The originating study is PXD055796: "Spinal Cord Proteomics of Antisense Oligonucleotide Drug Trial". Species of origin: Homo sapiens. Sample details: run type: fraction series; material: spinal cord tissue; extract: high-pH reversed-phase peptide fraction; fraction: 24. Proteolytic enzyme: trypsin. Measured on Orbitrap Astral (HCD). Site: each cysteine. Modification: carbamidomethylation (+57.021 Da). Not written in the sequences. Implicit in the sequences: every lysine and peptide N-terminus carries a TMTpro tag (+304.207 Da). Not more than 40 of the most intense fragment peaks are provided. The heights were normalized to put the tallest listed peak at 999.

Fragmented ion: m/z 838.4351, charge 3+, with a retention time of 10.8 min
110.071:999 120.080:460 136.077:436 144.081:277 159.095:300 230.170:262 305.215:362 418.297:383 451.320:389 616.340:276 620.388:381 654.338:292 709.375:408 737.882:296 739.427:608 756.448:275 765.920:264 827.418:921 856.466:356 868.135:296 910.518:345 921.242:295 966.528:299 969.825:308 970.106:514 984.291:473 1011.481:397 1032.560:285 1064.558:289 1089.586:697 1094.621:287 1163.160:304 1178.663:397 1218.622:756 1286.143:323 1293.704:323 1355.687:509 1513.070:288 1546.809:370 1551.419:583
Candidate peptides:
#1 ISYAVQGAHEGGIFALCM[Oxidation]LR, 90%
Mods: oxidation on M18
Monoisotopic mass: 2512.2891 Da
Intensity explained: 42%
Bond coverage: 6 of 19
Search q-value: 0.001
Source protein: Echinoderm microtubule-associated protein-like 1 (EML1, O00423)
Organism: Homo sapiens
Stretches of unproven order: S2-A4, V5-A8, E10-G11, I13-R20
Peak labels: 418.297: b1, 739.427: b4, 1094.621: b8, 616.340: b9++, 709.375: b11++, 737.882: b12++, 1032.560: y9-CH4SO, 1089.586: y10-CH4SO, 1218.622: y11-CH4SO, 1355.687: y12-CH4SO, 110.071: immonium H, 120.080: immonium F, 136.077: immonium Y, 305.215: tag ion